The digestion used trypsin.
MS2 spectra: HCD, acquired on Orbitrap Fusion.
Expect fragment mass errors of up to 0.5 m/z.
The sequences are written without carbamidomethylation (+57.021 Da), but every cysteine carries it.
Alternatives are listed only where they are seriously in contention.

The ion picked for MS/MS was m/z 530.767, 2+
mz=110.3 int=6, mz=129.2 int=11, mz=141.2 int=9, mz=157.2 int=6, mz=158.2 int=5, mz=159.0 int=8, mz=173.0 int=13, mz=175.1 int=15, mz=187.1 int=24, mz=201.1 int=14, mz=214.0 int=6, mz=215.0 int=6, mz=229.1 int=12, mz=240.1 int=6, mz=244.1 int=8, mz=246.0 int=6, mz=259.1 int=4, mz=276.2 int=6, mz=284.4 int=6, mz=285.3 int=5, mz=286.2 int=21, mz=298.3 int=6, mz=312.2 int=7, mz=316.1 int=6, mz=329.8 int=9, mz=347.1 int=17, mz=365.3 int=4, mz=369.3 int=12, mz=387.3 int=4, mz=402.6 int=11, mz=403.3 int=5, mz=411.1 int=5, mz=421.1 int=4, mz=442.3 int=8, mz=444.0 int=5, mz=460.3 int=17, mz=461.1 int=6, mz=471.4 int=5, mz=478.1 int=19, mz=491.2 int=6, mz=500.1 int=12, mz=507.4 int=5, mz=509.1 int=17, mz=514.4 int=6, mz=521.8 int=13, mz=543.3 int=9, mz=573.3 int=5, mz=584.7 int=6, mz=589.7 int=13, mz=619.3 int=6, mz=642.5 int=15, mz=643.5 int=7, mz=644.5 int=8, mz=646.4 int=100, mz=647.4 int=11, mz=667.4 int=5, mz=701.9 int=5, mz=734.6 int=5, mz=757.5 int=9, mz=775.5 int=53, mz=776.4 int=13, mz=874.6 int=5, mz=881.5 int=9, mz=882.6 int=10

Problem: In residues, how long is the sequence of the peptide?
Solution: Number of residues: 10.

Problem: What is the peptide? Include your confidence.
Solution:
1. ADVEGELATR (near certain, 99%)

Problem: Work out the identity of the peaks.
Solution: 175.1 y1; 276.2 y2; 347.1 y3; 460.3 y4; 646.4 y6; 775.5 y7; 874.6 y8; 187.1 b2; 286.2 b3; 157.2 y1-H2O; 259.1 y2-NH3; 442.3 y4-H2O; 573.3 a6; 521.8 precursor-H2O²⁺; 647.4 y6 13C; 776.4 y7 13C

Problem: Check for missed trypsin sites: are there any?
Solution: None were missed.